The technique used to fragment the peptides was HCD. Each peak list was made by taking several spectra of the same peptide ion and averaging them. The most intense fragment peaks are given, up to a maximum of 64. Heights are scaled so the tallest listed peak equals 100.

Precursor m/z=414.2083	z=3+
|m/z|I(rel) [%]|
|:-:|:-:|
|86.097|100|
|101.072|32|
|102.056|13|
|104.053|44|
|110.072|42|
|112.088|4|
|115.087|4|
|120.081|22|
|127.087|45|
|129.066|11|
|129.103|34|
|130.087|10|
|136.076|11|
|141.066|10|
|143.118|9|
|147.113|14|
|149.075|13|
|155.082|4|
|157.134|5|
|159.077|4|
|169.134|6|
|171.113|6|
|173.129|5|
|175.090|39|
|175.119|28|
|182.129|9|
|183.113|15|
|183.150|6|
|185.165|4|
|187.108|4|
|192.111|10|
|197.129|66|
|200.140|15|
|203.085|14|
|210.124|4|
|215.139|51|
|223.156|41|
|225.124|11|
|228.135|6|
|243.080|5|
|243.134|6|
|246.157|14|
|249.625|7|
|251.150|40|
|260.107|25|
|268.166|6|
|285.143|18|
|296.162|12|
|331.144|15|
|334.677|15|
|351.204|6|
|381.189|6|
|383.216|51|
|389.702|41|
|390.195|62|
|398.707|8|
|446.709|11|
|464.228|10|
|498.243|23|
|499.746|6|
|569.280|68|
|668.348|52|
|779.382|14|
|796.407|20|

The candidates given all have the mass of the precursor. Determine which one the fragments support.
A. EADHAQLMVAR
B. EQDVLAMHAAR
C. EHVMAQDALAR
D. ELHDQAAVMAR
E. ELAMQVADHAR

Chosen: E (ELAMQVADHAR). Looking at matched b and y ions, we get 3 for A, 3 for B, 3 for C, 5 for D and 15 for E.

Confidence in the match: high
Peak labels: y1 at 175.119, y2 at 246.157, y3 at 383.216, y3^2+ at 192.111, y4 at 498.243, y4^2+ at 249.625, y5 at 569.280, y5^2+ at 285.143, y6 at 668.348, y6^2+ at 334.677, y7 at 796.407, y7^2+ at 398.707, y8^2+ at 464.228, y9^2+ at 499.746, b2 at 243.134, y7-NH3 at 779.382, y7-H2O^2+ at 389.702, y7-NH3^2+ at 390.195, b2-H2O at 225.124, b3-H2O at 296.162, a1 at 102.056, a2 at 215.139, internal-VA-CO at 143.118, internal-VA at 171.113, internal-AM-CO at 175.090, internal-QV-CO at 200.140, internal-AM at 203.085, internal-QV at 228.135, internal-MQ at 260.107, internal-AMQ at 331.144, imm L/I at 86.097, imm Q at 101.072, imm M at 104.053, imm H at 110.072, imm R-NH3 at 112.088